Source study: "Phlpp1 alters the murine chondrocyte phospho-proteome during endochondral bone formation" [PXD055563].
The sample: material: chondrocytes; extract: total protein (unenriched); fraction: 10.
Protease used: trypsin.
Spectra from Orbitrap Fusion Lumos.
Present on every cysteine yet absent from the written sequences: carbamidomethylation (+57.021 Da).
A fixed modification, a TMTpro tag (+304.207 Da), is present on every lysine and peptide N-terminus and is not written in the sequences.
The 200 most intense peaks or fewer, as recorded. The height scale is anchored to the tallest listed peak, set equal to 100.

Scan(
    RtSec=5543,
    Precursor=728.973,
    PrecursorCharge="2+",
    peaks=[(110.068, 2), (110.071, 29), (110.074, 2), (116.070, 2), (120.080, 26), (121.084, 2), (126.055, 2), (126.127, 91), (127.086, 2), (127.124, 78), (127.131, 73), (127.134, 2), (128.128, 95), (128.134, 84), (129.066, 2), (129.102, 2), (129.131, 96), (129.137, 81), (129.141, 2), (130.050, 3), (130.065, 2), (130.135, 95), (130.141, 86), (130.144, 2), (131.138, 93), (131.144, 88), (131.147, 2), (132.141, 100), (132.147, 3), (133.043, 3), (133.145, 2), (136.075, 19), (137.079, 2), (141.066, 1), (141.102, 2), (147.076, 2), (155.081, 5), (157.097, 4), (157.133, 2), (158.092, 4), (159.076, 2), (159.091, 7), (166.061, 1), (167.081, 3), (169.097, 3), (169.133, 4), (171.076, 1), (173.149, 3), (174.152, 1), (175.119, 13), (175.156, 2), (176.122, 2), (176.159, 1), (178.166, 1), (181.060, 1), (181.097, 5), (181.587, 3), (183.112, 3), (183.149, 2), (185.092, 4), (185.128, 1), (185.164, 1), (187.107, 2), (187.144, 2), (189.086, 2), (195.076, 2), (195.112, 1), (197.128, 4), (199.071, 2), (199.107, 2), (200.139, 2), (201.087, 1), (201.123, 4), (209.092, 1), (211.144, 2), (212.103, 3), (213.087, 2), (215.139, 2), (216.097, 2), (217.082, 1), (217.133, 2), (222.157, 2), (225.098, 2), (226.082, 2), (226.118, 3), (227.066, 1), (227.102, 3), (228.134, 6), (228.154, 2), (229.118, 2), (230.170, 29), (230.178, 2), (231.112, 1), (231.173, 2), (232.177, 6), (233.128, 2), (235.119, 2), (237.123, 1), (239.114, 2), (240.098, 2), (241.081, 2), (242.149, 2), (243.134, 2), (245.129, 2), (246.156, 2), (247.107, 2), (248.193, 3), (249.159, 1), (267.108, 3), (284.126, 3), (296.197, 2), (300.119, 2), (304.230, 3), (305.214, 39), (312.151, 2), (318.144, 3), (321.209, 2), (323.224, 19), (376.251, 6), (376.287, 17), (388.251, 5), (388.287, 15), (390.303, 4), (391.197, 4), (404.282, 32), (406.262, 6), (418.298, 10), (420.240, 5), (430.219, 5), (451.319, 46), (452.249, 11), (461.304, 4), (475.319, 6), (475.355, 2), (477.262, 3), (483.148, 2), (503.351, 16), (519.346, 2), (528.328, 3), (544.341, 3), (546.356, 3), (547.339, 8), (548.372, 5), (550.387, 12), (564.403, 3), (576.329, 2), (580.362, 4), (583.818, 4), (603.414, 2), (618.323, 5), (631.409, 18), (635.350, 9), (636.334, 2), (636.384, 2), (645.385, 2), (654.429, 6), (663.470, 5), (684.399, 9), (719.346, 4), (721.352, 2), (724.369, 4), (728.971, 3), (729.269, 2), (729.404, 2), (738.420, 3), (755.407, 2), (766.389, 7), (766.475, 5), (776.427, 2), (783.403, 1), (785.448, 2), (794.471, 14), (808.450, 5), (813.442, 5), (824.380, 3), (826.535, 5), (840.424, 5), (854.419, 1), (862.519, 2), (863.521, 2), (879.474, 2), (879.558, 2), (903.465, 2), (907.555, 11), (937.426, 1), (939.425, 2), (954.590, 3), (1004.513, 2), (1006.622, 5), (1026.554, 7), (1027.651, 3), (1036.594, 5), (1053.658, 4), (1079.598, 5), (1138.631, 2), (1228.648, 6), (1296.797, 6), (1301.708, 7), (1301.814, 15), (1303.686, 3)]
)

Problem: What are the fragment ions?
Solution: 451.319 = y1; 550.387 = y2; 663.470 = y3; 826.535 = y4; 954.590 = y5; 1053.658 = y6; 404.282 = b1; 503.351 = b2; 631.409 = b3; 794.471 = b4; 907.555 = b5; 1006.622 = b6; 376.287 = a1; 475.355 = a2; 603.414 = a3; 766.475 = a4; 879.558 = a5; 728.971 = precursor^2; 391.197 = internal VQY; 136.075 = imm(Y); 305.214 = tag ion; 126.127 = reporter ion; 127.124 = reporter ion; 127.131 = reporter ion; 127.134 = reporter ion; 128.128 = reporter ion; 128.134 = reporter ion; 129.131 = reporter ion; 129.137 = reporter ion; 129.141 = reporter ion; 130.135 = reporter ion; 130.141 = reporter ion; 130.144 = reporter ion; 131.138 = reporter ion; 131.144 = reporter ion; 131.147 = reporter ion; 132.141 = reporter ion; 132.147 = reporter ion; 133.145 = reporter ion; 137.079 = imm(Y)+i

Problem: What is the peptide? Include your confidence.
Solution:
#1 VVQYLVK: 99%

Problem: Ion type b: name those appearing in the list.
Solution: b1, b2, b3, b4, b5 and b6.

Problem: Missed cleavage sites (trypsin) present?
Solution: Zero missed sites.

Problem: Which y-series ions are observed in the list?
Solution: y1, y2, y3, y4, y5 and y6.